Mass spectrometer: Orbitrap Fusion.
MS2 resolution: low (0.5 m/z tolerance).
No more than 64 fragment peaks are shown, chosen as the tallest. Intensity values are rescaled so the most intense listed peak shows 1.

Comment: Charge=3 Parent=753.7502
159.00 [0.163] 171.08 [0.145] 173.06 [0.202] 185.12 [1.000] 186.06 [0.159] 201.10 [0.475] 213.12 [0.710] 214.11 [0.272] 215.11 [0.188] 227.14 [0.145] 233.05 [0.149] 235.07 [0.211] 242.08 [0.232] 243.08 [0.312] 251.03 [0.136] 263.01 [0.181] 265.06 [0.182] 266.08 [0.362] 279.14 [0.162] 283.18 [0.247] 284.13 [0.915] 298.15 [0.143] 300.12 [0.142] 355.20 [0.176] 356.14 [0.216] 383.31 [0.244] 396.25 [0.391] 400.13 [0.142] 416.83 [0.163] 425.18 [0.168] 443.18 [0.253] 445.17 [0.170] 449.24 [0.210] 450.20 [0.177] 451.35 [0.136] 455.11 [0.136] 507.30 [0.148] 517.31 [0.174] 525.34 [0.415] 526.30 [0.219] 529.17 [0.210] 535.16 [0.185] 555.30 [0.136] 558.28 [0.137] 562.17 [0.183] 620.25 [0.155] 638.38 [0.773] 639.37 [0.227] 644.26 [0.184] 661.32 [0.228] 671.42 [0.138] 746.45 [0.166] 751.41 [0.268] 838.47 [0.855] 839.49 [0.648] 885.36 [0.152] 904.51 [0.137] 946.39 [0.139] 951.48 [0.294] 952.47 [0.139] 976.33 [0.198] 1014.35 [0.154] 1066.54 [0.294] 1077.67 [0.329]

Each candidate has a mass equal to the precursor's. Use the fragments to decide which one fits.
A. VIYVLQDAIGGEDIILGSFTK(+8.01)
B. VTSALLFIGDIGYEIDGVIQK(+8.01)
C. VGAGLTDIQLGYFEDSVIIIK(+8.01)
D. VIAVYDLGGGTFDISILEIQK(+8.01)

D; VIAVYDLGGGTFDISILEIQK(+8.01). For the b and y ions, the match counts are 1 for A, 5 for B, 0 for C and 13 for D.

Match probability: 0.99
Peak assignments:
a2 185.12
b2 213.12
y2-NH3 or b3-H2O 266.08
y2 283.18
b3 284.13
a4 355.20
b4 383.31
y3 396.25
y4-H2O 507.30
y4 525.34
y5 638.38
y5 isotope 639.37
b6 661.32
y6 751.41
y7 838.47
y8 951.48
y8 isotope 952.47
y9 1066.54